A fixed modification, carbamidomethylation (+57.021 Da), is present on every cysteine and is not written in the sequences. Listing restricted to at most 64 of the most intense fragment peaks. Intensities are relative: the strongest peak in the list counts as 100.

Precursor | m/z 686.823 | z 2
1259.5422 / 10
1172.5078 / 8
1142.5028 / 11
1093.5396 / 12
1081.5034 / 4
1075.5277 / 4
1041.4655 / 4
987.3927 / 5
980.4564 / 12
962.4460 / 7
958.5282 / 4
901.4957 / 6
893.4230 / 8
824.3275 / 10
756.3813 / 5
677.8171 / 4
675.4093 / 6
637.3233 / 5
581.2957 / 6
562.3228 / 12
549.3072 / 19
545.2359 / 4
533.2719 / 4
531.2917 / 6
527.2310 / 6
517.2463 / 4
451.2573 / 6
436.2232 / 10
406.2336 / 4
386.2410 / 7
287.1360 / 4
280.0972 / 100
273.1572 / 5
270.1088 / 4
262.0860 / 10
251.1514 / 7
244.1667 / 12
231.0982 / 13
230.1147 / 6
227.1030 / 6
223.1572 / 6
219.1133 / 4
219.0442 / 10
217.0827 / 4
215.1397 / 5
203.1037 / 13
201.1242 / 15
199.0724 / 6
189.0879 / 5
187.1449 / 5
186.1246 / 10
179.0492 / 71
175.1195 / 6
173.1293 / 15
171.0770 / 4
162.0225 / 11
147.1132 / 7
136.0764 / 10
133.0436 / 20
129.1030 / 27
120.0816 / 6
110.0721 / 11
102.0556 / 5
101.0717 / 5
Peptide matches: {"ISGKYPSCSITC": "very high, 99%"}
Chemical formula: C57H93N15O20S2
Calculated monoisotopic mass: 1371.6163 Da
Intensity explained: 59%
Cleavages seen: 8 of 11
Protein match: Phospholipase A2-like central domain-containing protein (NEMVEDRAFT_v1g148607, A7T773)
Location: 64-75
Species: Nematostella vectensis
Precursor neutral mass: 1371.631 Da
Interpreted peaks:
1259.5422 / 10 "y11"
1172.5078 / 8 "y10"
1142.5028 / 11 "unknown"
1093.5396 / 12 "b10"
1081.5034 / 4 "unknown"
1075.5277 / 4 "b10-H2O"
1041.4655 / 4 "unknown"
987.3927 / 5 "y8"
980.4564 / 12 "b9"
962.4460 / 7 "b9-H2O"
958.5282 / 4 "unknown"
901.4957 / 6 "unknown"
893.4230 / 8 "b8"
824.3275 / 10 "y7"
756.3813 / 5 "unknown"
677.8171 / 4 "parent-H2O^2"
675.4093 / 6 "unknown"
637.3233 / 5 "unknown"
581.2957 / 6 "unknown"
562.3228 / 12 "unknown"
549.3072 / 19 "b5"
545.2359 / 4 "unknown"
533.2719 / 4 "unknown"
531.2917 / 6 "b5-H2O"
527.2310 / 6 "unknown"
517.2463 / 4 "unknown"
451.2573 / 6 "unknown"
436.2232 / 10 "int. SGKY"
406.2336 / 4 "unknown"
386.2410 / 7 "b4"
287.1360 / 4 "unknown"
280.0972 / 100 "y2"
273.1572 / 5 "int. SGK"
270.1088 / 4 "unknown"
262.0860 / 10 "y2-H2O"
251.1514 / 7 "unknown"
244.1667 / 12 "unknown"
231.0982 / 13 "unknown"
230.1147 / 6 "unknown"
227.1030 / 6 "unknown"
223.1572 / 6 "unknown"
219.1133 / 4 "unknown"
219.0442 / 10 "unknown"
217.0827 / 4 "unknown"
215.1397 / 5 "int. IT"
203.1037 / 13 "unknown"
201.1242 / 15 "b2"
199.0724 / 6 "unknown"
189.0879 / 5 "unknown"
187.1449 / 5 "int. IT-CO"
186.1246 / 10 "int. GK"
179.0492 / 71 "y1"
175.1195 / 6 "unknown"
173.1293 / 15 "a2"
171.0770 / 4 "unknown"
162.0225 / 11 "unknown"
147.1132 / 7 "unknown"
136.0764 / 10 "Y immonium"
133.0436 / 20 "C(cam) immonium"
129.1030 / 27 "unknown"
120.0816 / 6 "unknown"
110.0721 / 11 "unknown"
102.0556 / 5 "unknown"
101.0717 / 5 "unknown"

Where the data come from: The analysed material came from Nematostella vectensis. Sample conditions: material: whole polyps (3 females pooled); strain: North Carolina population; treatment: control (20 °C, normal conditions). Digest: trypsin. Acquisition details: instrument Q Exactive, fragmentation HCD.